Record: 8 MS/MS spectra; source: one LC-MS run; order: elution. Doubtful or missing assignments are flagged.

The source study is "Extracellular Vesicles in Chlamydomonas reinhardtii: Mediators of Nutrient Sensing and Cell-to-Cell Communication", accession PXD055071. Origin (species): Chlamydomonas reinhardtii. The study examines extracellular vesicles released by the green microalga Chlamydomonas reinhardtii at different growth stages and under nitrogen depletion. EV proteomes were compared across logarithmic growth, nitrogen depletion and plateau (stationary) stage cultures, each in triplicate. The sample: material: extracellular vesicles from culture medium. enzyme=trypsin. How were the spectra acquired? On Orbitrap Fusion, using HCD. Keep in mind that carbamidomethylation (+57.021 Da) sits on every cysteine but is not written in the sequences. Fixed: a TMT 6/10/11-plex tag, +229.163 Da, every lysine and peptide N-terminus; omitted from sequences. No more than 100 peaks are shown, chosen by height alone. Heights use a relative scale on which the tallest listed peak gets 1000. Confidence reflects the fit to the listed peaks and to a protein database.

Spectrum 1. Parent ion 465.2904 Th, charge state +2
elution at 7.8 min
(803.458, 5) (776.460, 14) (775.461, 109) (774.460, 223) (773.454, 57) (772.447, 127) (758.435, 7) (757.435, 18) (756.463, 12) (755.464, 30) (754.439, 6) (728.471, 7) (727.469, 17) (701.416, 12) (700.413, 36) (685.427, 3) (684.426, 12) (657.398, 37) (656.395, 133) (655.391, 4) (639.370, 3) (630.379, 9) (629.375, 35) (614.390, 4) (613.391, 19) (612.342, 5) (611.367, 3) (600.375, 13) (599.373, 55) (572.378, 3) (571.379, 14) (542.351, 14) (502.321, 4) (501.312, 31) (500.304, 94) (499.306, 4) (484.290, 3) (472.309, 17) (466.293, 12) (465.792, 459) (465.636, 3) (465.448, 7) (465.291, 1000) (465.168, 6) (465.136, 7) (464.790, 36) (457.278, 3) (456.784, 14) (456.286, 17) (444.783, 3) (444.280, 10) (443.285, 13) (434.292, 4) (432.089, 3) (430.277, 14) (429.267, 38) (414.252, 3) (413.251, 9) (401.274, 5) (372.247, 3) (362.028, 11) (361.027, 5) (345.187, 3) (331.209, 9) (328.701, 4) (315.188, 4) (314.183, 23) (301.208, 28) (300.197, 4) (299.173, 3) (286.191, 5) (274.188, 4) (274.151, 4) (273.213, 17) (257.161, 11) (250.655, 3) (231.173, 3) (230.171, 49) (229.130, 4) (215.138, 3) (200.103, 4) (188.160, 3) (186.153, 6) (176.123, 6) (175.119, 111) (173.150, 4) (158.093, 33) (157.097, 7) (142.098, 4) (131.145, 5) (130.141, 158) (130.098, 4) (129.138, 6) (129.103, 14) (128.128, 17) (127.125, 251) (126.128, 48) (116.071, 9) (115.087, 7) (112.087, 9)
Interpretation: AQAVGVR [85%]
Elemental formula: C37[13C]4H73N12[15N]O11
Error: +0.6 ppm
Precursor neutral mass: 928.566 Da
Residues whose order the peaks leave open: none
Peak annotations:
175.12 → y1+
274.19 → y2+
331.21 → y3+
430.28 → y4+
629.38 → y6+
301.21 → b1+
429.27 → b2+
500.30 → b3+
599.37 → b4+
656.40 → b5+
755.46 → b6+
158.09 → y1-NH3+
257.16 → y2-NH3+
314.18 → y3-NH3+
413.25 → y4-NH3+
484.29 → y5-NH3+
612.34 → y6-NH3+
639.37 → b5-NH3+
273.21 → a1+
401.27 → a2+
472.31 → a3+
571.38 → a4+
727.47 → a6+
456.29 → precursor-H2O++
465.29 → precursor++
129.10 → internal-VG-CO
157.10 → internal-VG
200.10 → internal-QA
299.17 → internal-QAV
112.09 → imm(R-NH3)
230.17 → intact tag
126.13 → reporter ion
127.13 → reporter ion
128.13 → reporter ion
129.14 → reporter ion
130.14 → reporter ion
131.15 → reporter ion
176.12 → y1+ 13C
231.17 → intact tag 13C
315.19 → y3-NH3+ 13C
414.25 → y4-NH3+ 13C
456.78 → precursor-H2O++ 13C
465.79 → precursor++ 13C
466.29 → precursor++ 13C2
501.31 → b3+ 13C
572.38 → a4+ 13C
600.38 → b4+ 13C
630.38 → y6+ 13C
657.40 → b5+ 13C
728.47 → a6+ 13C
756.46 → b6+ 13C

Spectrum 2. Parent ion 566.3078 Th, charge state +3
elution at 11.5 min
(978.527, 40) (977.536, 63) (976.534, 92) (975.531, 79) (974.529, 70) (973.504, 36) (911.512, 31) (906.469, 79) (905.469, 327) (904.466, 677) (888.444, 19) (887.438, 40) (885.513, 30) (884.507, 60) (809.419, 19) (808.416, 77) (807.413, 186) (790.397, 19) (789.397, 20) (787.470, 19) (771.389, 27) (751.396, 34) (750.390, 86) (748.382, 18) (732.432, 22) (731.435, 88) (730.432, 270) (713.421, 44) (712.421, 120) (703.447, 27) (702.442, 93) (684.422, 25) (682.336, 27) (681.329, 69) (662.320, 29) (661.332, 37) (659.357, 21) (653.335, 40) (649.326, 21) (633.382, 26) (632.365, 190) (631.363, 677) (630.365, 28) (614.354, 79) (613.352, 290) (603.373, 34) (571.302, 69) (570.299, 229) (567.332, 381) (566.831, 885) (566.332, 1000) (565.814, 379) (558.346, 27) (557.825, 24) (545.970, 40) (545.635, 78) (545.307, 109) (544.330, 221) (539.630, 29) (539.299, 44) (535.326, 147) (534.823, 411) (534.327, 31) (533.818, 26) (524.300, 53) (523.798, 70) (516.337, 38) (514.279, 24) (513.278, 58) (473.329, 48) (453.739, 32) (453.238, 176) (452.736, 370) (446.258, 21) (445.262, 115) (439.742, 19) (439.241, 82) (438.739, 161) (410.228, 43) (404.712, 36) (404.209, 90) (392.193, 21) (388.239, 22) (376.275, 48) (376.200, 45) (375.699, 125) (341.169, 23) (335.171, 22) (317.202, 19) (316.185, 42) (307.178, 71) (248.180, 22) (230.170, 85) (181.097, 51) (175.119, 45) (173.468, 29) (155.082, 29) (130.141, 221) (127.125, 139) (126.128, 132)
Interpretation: unidentified
Precursor neutral mass: 1695.902 Da

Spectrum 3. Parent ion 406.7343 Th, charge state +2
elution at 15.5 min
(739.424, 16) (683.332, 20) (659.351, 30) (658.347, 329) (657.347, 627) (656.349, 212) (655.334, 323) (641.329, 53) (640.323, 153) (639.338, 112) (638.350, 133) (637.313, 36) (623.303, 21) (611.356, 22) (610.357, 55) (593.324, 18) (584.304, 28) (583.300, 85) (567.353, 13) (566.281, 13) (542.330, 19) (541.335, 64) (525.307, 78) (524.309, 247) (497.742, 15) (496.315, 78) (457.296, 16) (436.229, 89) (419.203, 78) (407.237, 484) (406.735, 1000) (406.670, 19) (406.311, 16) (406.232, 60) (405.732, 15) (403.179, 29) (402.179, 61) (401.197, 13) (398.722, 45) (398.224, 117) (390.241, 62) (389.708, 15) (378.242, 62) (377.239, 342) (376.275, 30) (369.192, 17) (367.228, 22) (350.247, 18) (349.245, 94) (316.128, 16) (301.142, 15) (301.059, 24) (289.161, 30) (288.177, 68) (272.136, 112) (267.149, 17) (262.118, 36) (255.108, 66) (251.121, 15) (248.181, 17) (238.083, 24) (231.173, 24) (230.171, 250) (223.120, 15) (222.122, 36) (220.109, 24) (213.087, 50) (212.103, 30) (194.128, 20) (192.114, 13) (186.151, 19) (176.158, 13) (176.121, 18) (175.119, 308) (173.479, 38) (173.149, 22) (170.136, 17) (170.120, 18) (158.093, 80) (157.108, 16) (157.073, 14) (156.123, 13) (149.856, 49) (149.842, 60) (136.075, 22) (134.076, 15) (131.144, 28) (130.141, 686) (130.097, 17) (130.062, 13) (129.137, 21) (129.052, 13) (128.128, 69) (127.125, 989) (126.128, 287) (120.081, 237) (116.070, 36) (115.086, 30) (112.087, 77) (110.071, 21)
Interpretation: no reliable match
Precursor neutral mass: 811.454 Da

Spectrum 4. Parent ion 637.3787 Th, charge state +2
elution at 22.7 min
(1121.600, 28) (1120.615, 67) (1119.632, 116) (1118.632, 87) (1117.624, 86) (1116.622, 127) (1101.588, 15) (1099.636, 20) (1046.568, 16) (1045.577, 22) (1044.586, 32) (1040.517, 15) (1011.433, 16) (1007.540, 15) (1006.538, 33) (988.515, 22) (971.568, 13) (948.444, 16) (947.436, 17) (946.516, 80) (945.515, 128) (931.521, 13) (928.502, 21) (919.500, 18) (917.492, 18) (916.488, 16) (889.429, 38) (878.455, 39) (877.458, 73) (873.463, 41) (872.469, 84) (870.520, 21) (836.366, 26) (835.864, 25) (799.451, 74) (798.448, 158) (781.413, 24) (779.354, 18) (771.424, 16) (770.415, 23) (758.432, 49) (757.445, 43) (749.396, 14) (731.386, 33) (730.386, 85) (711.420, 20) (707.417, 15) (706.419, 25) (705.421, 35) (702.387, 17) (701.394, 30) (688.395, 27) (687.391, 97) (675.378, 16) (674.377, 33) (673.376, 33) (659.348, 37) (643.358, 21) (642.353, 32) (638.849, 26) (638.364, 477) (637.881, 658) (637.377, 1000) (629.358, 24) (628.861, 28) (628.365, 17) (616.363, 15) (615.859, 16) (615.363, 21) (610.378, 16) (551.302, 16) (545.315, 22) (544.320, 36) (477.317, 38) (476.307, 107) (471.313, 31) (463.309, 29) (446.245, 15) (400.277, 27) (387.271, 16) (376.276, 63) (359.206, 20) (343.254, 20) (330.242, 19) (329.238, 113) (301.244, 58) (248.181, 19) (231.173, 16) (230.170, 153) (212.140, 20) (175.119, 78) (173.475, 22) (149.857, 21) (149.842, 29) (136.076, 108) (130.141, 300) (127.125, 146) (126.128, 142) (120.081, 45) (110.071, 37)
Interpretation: VFPPSITQR [95%]
Elemental formula: C56[13C]4H97N14[15N]O15
Error: +2.8 ppm
Protein match: Vesicle-fusing ATPase (CHLRE_10g461250v5, A8I175)
Location: 221-229
Protein's organism: Chlamydomonas reinhardtii
Precursor neutral mass: 1272.743 Da
Residues whose order the peaks leave open: P4-S5
Peak annotations:
175.12 → y1+
701.39 → y6+
798.45 → y7+
945.52 → y8+
329.24 → b1+
476.31 → b2+
757.45 → b5+
870.52 → b6+
971.57 → b7+
1099.64 → b8+
781.41 → y7-NH3+
301.24 → a1+
628.37 → precursor-H2O++
628.86 → precursor-NH3++
637.38 → precursor++
120.08 → imm(F)
230.17 → intact tag
126.13 → reporter ion
127.13 → reporter ion
130.14 → reporter ion
231.17 → intact tag 13C
330.24 → b1+ 13C
629.36 → precursor-NH3++ 13C
637.88 → precursor++ 13C
799.45 → y7+ 13C
946.52 → y8+ 13C

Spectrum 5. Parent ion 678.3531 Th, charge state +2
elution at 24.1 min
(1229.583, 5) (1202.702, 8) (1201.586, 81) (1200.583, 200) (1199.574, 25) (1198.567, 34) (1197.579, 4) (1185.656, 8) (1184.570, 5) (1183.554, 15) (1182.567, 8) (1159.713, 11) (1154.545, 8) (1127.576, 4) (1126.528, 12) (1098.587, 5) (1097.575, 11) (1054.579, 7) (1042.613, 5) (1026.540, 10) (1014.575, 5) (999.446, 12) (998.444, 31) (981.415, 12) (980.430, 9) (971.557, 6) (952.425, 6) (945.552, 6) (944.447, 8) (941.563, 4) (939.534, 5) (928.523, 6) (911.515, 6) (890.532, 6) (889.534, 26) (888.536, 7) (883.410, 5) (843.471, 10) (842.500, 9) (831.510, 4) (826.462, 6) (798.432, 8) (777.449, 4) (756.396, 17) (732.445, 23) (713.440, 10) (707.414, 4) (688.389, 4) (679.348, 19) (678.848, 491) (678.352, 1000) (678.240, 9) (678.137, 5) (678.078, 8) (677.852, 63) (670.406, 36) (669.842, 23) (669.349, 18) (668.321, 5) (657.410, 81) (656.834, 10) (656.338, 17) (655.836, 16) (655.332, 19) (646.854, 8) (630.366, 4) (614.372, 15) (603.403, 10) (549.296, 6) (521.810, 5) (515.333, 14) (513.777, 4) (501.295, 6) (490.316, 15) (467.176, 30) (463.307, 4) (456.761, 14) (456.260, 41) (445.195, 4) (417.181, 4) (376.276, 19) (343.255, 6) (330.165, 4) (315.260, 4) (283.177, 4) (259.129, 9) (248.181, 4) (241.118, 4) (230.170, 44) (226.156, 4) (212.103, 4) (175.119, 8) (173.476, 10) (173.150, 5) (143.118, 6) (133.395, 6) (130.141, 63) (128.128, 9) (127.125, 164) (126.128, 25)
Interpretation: not identified
Precursor neutral mass: 1354.692 Da

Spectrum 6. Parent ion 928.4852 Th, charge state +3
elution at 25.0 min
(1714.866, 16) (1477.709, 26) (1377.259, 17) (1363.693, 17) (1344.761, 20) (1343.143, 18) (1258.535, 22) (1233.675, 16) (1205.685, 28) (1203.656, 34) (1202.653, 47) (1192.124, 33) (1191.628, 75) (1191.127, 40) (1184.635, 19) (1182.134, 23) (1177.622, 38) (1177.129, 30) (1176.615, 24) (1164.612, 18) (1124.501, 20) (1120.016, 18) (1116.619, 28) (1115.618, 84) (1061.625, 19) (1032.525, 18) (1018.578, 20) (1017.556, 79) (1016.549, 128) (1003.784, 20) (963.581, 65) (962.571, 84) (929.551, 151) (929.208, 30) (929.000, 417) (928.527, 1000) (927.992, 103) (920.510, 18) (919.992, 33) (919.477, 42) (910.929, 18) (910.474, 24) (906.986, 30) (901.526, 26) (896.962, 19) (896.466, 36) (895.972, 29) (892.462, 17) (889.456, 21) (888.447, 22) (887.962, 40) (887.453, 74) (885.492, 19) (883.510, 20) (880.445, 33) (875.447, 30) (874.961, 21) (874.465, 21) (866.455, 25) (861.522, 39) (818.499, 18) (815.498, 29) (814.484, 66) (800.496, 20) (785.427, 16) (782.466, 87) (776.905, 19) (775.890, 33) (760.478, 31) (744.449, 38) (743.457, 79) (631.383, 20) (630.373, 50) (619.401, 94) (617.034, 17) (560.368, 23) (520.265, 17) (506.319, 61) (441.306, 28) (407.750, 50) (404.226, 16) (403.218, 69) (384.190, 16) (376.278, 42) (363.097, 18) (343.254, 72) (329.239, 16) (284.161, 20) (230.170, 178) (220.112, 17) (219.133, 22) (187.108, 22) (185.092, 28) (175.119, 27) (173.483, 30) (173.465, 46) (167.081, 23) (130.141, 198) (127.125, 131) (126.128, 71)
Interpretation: none found
Precursor neutral mass: 2782.434 Da

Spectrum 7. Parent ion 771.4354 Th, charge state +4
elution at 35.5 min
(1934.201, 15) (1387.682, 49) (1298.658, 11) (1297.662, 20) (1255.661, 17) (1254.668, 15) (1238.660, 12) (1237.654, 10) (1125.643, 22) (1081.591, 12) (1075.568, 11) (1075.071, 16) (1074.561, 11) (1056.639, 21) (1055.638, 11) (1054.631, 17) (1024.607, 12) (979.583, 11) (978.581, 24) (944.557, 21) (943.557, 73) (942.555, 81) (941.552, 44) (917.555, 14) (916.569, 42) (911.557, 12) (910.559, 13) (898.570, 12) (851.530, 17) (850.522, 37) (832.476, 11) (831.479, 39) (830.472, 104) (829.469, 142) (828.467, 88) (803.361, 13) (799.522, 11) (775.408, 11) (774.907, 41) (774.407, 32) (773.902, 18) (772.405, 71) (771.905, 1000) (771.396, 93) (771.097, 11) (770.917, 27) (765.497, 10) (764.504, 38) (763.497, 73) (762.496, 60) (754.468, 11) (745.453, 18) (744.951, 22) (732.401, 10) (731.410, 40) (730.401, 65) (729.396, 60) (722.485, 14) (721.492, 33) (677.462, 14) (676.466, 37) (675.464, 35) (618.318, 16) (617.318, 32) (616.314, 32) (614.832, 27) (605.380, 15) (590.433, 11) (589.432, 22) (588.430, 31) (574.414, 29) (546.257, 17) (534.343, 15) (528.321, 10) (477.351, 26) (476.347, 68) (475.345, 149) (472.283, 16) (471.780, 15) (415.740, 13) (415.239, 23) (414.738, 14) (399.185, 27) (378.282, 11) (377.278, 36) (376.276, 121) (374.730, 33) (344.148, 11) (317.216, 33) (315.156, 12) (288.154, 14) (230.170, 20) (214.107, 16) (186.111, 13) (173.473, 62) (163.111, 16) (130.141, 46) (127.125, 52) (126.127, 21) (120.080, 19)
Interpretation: not identified
Precursor neutral mass: 3081.712 Da

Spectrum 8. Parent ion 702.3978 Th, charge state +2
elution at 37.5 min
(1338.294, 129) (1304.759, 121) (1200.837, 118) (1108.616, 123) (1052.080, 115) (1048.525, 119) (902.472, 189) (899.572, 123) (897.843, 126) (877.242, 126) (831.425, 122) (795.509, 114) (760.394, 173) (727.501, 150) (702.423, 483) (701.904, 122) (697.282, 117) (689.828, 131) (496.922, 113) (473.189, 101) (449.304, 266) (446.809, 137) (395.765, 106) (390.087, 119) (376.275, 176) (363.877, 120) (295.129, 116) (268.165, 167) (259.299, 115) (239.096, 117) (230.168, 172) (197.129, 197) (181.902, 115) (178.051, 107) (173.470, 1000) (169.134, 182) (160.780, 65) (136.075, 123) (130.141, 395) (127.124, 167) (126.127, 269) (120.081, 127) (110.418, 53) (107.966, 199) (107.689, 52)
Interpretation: unidentified
Precursor neutral mass: 1402.781 Da